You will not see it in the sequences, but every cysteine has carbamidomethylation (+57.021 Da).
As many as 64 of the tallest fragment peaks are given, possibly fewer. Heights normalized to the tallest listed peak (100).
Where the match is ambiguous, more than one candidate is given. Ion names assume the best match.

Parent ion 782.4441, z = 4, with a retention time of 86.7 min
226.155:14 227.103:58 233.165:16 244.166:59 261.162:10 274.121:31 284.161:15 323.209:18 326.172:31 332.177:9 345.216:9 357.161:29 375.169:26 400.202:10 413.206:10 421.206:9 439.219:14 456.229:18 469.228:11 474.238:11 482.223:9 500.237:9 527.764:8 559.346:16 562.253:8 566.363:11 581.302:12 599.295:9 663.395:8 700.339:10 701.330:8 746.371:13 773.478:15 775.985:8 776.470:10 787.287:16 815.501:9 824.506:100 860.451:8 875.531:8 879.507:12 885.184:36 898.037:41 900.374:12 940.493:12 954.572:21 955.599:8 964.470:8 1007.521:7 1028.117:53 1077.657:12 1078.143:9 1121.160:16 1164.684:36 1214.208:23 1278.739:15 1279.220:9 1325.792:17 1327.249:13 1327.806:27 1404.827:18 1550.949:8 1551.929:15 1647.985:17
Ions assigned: y2 +PK (244.17); y3 +T (345.22); y5 +TL (559.35); y7 +TI (773.48); y12 (1325.79); y12^2 (663.40); y14 +PK (1550.95); y14^2 (775.99); y15 +P (1647.99); y15^2 (824.51); y16^2 +F (898.04); y17^2 +I (954.57); y18^2 +F (1028.12); y19^2 +V (1077.66); y20^2 +S (1121.16); y21^2 +S (1164.68); y22^2 +V (1214.21); y23^2 +E (1278.74); y24^2 +P (1327.25); y24^3 (885.18); b2 +IC (274.12); b3 +T (375.17); b4 +V (474.24); b6 +PE (700.34); y2-H2O (226.16); y15-H2O^2 (815.50); b3-H2O (357.16); b4-H2O (456.23); internal-PE (227.10); internal-FI-CO (233.17); internal-FI (261.16); internal-PPK (323.21); internal-VPE (326.17); internal-PEVS (413.21); internal-SSVF (421.21); internal-PEVSS (500.24)
Match: ICTVPEVSSVFIFPPKPKDVLTITLTPK (confidence 99%)
Calculated monoisotopic mass: 3125.7450 Da; Share of listed intensity explained: 73%; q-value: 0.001; Termini: one end was not made by the enzyme; Stretches of unproven order: I1-C2, P15-K16, P17-L21, T22-I23, T24-L25, P27-K28

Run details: The sample was taken from Mus musculus. Protein digestion was performed with trypsin. Which instrument and fragmentation? Q Exactive HF and HCD.